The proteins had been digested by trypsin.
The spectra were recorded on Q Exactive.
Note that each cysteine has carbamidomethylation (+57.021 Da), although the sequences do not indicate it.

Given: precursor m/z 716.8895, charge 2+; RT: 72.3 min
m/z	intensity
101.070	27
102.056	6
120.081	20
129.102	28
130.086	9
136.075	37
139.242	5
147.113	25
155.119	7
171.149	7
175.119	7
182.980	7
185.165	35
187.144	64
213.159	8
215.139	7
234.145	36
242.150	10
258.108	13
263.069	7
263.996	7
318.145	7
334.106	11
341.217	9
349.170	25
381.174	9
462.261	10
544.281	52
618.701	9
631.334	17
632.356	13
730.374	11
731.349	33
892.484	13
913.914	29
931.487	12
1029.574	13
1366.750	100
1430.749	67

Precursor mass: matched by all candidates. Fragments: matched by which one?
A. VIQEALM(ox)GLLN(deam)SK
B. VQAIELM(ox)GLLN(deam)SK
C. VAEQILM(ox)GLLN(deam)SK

A.

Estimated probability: 0.99
Assigned peaks:
y1: 147.113
y2: 234.145
y3: 349.170
y4: 462.261
y6: 632.356
y8: 892.484
b2: 213.159
b3: 341.217
y1-H2O: 129.102
y1-NH3: 130.086
a2: 185.165
internal-LM(ox)G: 318.145
immonium Q: 101.070
immonium E: 102.056